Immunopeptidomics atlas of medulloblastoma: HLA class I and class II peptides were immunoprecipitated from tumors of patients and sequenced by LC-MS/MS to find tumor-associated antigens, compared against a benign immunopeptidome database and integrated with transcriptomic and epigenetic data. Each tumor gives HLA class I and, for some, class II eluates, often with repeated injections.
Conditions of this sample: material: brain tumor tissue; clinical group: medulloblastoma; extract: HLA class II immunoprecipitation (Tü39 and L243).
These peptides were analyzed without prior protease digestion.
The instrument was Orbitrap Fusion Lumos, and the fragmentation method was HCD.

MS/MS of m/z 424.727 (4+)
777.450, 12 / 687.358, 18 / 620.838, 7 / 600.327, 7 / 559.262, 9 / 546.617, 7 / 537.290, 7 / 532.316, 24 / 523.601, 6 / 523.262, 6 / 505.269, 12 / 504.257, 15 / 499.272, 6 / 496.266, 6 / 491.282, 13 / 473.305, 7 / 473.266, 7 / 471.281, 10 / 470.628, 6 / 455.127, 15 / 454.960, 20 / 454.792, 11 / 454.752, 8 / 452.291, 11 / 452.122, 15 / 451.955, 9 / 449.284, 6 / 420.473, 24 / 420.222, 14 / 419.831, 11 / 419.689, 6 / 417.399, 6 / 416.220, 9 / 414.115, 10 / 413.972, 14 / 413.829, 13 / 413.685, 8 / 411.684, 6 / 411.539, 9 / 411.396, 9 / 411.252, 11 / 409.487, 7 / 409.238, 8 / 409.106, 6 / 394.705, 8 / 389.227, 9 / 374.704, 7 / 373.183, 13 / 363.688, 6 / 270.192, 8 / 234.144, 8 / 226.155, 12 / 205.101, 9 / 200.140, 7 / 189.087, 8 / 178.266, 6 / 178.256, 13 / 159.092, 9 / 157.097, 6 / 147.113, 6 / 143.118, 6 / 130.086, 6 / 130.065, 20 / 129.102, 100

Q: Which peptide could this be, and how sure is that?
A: SERWKTMSAKEKSK (99%)

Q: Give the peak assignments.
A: 129.102 (y1-H2O+); 130.086 (y1-NH3+); 147.113 (y1+); 159.092 (imm. W); 189.087 (a2+); 234.144 (y2+); 373.183 (b3+); 389.227 (y7++); 394.705 (b6++); 420.222 (precursor-H2O++++); 420.473 (precursor-NH3++++); 454.752 (y8++); 471.281 (int RWK); 491.282 (y4+); 496.266 (y9-H2O++); 505.269 (y9++); 559.262 (b4+); 600.327 (int ERWK); 687.358 (b5+); 777.450 (y7+)

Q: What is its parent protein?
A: High mobility group protein B2 (HMGB2, P26583), residues 46 to 59.